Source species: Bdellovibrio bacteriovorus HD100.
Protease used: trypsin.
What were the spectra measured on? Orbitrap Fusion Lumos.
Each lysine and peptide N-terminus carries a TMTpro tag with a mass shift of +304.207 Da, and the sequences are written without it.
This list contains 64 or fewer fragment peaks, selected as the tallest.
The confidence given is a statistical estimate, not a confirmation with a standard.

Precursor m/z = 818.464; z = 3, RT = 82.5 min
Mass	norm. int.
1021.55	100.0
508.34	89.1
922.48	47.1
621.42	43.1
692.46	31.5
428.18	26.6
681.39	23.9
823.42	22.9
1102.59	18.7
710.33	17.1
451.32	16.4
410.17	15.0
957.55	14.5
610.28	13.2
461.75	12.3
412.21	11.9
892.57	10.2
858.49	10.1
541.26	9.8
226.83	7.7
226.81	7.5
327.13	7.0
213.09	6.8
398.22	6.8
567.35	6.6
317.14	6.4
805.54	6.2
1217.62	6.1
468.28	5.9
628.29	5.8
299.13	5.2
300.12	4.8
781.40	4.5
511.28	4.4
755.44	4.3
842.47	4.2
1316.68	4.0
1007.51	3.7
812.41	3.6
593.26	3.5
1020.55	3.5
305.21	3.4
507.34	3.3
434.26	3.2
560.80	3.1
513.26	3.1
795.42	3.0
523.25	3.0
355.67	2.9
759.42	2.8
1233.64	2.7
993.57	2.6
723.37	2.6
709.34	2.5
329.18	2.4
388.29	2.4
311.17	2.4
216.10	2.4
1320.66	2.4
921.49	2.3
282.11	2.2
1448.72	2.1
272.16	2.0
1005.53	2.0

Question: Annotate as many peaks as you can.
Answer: 451.32 y1; 508.34 y2; 621.42 y3; 692.46 y4; 805.54 y5; 892.57 y6; 434.26 b1; 710.33 b3; 823.42 b4; 922.48 b5; 1021.55 b6; 1233.64 b8; 1320.66 b9; 1448.72 b10; 759.42 b4-CH4SO; 858.49 b5-CH4SO; 957.55 b6-CH4SO; 795.42 a4; 213.09 internal PD; 216.10 internal SQ; 272.16 internal SLA; 282.11 internal PDS-H2O; 300.12 internal PDS; 311.17 internal SQL-H2O; 329.18 internal SQL; 428.18 internal PDSQ; 541.26 internal PDSQL; 628.29 internal PDSQLS; 305.21 whole tag

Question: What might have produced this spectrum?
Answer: EM[Oxidation]EIVVPDSQLSLAIGK
How sure: 0.99

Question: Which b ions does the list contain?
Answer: b1, b3, b4, b5, b6, b8, b9 and b10.